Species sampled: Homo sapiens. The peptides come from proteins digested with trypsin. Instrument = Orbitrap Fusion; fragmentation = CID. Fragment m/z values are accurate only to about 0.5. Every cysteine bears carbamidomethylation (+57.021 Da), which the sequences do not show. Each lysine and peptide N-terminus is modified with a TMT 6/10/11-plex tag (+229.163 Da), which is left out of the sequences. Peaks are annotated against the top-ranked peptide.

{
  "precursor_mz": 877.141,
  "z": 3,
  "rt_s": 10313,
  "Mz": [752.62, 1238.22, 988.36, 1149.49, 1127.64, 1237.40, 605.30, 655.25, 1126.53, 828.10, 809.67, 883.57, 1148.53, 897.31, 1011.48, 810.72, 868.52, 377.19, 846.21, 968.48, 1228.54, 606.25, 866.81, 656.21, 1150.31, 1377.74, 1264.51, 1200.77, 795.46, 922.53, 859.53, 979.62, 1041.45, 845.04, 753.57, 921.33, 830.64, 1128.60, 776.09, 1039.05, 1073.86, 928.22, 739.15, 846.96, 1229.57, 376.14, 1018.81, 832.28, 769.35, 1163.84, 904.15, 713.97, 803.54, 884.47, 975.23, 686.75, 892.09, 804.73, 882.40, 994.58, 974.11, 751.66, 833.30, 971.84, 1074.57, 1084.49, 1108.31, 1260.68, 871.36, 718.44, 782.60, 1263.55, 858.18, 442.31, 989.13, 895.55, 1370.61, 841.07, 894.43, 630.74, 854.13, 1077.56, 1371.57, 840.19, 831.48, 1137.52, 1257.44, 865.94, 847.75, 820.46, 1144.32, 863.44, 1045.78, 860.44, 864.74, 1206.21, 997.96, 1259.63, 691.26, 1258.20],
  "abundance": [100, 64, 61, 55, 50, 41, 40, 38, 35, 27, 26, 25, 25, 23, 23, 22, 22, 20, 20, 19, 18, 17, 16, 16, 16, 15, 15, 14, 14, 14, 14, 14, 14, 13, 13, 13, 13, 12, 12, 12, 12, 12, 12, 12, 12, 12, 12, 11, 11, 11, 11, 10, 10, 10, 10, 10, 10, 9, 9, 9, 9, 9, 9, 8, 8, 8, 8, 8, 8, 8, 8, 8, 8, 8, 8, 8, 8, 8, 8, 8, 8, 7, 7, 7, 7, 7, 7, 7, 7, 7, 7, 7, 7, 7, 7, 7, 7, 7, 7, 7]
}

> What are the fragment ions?
883.57	y6
442.31	y6++
1259.63	y9
752.62	y11++
988.36	y15++
1045.78	y16++
377.19	b1
655.25	b3
769.35	b4
882.40	b5
1011.48	b6
1126.53	b7
1257.44	b8
1370.61	b9
871.36	p-H2O+++
656.21	b3 M+1
884.47	y6 M+1
1371.57	b9 M+1

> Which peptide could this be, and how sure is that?
- FYDNIEDMIGYRPPSLIK	99%

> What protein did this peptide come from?
Sodium- and chloride-dependent GABA transporter 3 (SLC6A11, P48066), residues 496 to 513.

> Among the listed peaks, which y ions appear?
y6, y9, y11, y15 and y16.

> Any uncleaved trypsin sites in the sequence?
It has none.

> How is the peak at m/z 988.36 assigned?
The ion observed at m/z 988.36 is y15++. It represents the last 15 residues (NIEDMIGYRPPSLIK), charge 2+.